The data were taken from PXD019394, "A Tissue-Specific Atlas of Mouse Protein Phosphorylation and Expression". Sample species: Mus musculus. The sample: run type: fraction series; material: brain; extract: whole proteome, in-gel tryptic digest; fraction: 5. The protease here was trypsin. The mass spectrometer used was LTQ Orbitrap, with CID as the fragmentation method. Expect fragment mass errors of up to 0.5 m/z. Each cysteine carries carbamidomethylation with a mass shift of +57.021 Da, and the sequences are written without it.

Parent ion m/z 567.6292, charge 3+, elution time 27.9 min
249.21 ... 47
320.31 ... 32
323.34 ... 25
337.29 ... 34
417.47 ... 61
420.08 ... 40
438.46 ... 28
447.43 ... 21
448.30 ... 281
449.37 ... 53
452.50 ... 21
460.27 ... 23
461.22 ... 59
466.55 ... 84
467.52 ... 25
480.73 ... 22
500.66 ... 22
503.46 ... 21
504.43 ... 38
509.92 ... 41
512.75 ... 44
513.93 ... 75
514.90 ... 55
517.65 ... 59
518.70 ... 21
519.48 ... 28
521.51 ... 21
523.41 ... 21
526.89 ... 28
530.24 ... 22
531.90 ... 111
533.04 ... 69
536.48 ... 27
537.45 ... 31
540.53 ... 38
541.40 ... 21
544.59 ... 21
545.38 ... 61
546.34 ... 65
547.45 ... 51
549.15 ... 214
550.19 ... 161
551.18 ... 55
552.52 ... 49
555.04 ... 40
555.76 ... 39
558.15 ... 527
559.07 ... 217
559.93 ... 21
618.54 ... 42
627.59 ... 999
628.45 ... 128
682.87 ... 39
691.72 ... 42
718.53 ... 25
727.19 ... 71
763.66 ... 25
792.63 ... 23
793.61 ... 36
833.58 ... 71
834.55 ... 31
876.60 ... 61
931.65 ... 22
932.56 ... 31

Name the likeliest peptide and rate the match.
[Gln->pyro-Glu]-QHAQPPKPASESSVVR
Posterior probability: 99%
Runners-up: nothing close

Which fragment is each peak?
y9 = 931.65 | y9(2+) = 466.55 | y12(2+) = 627.59 | b2 = 249.21 | b3 = 320.31 | b4 = 448.30 | b5 = 545.38 | b4 iso1 = 449.37